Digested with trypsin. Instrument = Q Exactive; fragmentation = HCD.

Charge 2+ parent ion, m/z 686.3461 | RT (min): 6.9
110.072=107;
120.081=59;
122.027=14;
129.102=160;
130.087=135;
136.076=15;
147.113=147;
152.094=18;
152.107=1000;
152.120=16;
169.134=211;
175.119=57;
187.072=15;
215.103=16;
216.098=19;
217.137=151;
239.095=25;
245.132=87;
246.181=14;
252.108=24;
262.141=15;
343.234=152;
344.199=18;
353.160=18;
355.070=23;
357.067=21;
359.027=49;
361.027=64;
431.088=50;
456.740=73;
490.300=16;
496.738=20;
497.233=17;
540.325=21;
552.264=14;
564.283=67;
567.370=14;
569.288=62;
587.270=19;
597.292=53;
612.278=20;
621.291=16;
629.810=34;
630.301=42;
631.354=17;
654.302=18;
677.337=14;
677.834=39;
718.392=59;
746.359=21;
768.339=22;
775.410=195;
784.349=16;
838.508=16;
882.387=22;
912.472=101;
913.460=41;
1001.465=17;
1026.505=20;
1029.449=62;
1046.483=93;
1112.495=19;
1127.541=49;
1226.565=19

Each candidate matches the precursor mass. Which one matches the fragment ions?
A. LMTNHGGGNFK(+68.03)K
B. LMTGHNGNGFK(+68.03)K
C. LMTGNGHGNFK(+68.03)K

A, namely LMTNHGGGNFK(+68.03)K. Series b and y, matched ions: 17 for A, 12 for B and 11 for C.

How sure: firm, 99%
Marked peaks:
775.410 y7
129.102 y1-H2O
343.234 y2
217.137 a2
147.113 y1
130.087 y1-NH3
110.072 imm. H
912.472 y8
245.132 b2
456.740 y8++
564.283 y10++
1029.449 b10
569.288 a5
718.392 y6
120.081 imm. F
597.292 b5
1127.541 y10
677.834 precursor-NH3++
629.810 y11++
252.108 int NH
882.387 b9
768.339 b8
1026.505 y9
216.098 int TN
344.199 int FK(+68.03)
654.302 b6
1001.465 a10
490.300 y3
621.291 y11-NH3++
677.337 precursor-H2O++